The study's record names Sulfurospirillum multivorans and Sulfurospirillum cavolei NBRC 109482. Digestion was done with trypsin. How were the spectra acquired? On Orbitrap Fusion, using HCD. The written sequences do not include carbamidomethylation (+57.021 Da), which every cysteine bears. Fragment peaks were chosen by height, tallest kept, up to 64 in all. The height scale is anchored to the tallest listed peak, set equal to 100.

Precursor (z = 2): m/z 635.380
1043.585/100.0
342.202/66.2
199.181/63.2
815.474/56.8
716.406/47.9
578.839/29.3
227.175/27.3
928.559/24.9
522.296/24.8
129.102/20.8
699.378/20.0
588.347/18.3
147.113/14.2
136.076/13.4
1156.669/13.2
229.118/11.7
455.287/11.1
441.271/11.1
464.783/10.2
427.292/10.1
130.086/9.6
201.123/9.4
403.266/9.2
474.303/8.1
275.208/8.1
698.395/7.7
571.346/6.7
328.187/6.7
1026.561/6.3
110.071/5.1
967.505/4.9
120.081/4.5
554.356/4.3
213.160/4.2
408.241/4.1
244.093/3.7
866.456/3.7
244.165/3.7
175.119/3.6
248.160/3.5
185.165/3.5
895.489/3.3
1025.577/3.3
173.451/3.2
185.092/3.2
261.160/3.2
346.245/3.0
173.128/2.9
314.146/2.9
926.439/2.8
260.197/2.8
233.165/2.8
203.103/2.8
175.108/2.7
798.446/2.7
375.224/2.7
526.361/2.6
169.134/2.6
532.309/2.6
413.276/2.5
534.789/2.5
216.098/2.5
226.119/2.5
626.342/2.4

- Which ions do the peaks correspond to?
  y1	147.11
y2	275.21
y3	346.25
y4	403.27
y5	474.30
y6	588.35
y7	716.41
y8	815.47
y8(2+)	408.24
y9	928.56
y9(2+)	464.78
y10	1043.59
y10(2+)	522.30
y11	1156.67
y11(2+)	578.84
b2	227.18
b3	342.20
b4	455.29
b5	554.36
y1-H2O	129.10
y1-NH3	130.09
y7-NH3	699.38
y8-NH3	798.45
y10-H2O	1025.58
y10-NH3	1026.56
a2	199.18
a4	427.29
a5	526.36
internal LV-CO	185.17
internal LD-CO	201.12
internal LV	213.16
internal LD	229.12
internal QNA	314.15
internal DLV	328.19
internal LDLV	441.27

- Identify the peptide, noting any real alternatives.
  ILDLVQNAGAKK, 0.99